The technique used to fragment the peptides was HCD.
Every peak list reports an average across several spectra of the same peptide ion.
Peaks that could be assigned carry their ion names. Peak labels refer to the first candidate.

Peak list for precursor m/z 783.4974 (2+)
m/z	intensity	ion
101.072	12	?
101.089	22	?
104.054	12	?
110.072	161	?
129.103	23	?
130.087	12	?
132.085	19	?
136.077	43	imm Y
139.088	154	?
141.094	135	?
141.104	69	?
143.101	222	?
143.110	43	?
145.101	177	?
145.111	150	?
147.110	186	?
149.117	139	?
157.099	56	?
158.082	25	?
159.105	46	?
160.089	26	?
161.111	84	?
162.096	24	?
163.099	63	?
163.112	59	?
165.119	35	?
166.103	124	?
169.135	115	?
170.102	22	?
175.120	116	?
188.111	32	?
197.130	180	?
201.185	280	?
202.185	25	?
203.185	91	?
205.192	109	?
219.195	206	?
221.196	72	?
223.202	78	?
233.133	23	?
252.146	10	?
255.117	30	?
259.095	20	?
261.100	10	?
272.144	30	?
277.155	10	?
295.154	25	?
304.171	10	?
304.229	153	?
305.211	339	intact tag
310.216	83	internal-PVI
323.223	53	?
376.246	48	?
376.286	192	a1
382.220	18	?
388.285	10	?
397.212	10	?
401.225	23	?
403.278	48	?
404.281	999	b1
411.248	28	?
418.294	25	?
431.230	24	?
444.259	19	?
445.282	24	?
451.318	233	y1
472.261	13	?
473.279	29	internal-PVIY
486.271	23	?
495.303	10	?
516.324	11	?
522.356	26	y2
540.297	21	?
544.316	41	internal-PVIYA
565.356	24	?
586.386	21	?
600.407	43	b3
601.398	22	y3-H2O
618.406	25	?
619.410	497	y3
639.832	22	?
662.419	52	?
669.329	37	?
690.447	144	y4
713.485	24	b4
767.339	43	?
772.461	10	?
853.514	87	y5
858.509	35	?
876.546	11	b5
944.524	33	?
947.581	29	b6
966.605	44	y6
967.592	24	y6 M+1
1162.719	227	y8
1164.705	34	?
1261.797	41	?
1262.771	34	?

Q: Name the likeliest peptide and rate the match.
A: (itraq8)-VPVIYAPAK(itraq8)
Conf.: 99%
Other contenders: none in contention

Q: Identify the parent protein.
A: Quinoprotein glucose dehydrogenase (gcd, P15877), residues 485 to 493.